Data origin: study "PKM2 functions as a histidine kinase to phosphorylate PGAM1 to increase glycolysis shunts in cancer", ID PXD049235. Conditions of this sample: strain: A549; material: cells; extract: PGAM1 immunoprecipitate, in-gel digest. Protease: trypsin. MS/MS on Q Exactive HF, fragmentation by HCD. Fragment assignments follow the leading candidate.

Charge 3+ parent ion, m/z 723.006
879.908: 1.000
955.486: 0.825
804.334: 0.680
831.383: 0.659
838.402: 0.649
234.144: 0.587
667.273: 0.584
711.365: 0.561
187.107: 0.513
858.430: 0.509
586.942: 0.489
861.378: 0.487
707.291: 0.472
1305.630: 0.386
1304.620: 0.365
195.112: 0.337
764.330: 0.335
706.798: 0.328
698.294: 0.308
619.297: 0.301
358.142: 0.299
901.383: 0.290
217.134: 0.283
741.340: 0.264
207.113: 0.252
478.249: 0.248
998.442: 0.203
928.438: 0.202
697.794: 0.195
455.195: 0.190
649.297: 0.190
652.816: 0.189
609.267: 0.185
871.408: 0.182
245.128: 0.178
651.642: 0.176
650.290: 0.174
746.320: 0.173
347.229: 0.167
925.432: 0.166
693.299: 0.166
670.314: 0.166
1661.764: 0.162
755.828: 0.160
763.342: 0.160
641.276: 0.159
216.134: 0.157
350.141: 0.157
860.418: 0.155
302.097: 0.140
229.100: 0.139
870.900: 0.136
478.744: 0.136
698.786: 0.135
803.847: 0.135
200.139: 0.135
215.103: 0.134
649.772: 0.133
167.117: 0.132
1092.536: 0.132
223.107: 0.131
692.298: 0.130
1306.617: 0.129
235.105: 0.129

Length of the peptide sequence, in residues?
Residues: 19.

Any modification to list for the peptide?
The answer is no.

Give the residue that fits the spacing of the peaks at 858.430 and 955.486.
A gap of 97.056 fits proline (P), residue mass 97.053.

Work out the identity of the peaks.
m/z 187.107: a2
m/z 215.103: b2
m/z 216.134: y2-H2O
m/z 234.144: y2
m/z 347.229: y3
m/z 358.142: int. PME
m/z 455.195: int. PPME
m/z 478.249: y8²⁺
m/z 609.267: int. PFYSN
m/z 619.297: y16³⁺
m/z 649.297: int. PPPPME
m/z 651.642: y17³⁺
m/z 652.816: y11²⁺
m/z 667.273: int. PPMEPD
m/z 711.365: y6
m/z 831.383: y14²⁺
m/z 858.430: y7
m/z 870.900: y15-H2O²⁺
m/z 871.408: y15-NH3²⁺
m/z 879.908: y15²⁺
m/z 928.438: y16²⁺
m/z 955.486: y8
m/z 1092.536: y9
m/z 1304.620: y11
m/z 1305.630: y11 iso1
m/z 1661.764: y14

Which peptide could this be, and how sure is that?
DVPPPPMEPDHPFYSNISK (prob. 99%)